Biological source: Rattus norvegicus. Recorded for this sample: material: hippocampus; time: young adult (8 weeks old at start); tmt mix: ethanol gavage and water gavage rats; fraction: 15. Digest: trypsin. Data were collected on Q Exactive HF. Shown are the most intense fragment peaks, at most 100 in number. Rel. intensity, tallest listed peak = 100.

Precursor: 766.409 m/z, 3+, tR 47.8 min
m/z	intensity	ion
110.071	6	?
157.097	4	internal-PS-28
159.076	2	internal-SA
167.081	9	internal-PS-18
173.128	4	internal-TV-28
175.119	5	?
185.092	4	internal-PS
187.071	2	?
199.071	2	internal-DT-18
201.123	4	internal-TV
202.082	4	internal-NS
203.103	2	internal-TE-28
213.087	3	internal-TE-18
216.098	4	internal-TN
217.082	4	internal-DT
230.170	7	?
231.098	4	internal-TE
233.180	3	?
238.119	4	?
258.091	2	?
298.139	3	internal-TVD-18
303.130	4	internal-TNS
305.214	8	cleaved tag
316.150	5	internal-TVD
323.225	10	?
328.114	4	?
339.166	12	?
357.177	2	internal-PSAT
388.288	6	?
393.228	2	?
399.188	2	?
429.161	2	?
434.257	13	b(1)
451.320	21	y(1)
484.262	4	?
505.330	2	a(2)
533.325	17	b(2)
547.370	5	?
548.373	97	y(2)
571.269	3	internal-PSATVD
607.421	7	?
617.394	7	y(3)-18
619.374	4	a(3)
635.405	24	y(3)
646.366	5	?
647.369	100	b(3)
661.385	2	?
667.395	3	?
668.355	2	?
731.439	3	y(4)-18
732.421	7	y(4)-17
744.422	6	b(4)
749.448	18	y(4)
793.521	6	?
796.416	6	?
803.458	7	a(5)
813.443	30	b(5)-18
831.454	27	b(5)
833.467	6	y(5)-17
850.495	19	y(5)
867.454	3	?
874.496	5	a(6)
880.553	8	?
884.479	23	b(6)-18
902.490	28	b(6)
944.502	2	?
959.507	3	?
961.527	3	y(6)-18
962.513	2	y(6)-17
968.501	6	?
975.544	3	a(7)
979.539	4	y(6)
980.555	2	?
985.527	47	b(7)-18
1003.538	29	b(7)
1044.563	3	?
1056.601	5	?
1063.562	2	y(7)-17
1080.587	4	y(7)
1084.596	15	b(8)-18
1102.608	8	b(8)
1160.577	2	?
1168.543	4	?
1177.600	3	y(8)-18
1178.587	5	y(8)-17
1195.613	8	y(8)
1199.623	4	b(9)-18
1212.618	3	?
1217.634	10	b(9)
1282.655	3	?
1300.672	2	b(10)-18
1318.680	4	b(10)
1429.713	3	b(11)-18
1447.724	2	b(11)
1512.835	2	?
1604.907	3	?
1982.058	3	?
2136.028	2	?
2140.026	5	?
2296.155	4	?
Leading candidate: [+304.2071]-EVNPSATVDTETNSPK[+304.2071] (prob. 99%)
Mods: a TMTpro tag on the N-terminus and a TMTpro tag on K16
Formula: C85[13C]14H163N21[15N]4O36
Calculated monoisotopic mass: 2296.2044 Da
Explained intensity: 81%
Protein: non-specific serine/threonine protein kinase (Nek1, D3ZB99)
Residues: 846-861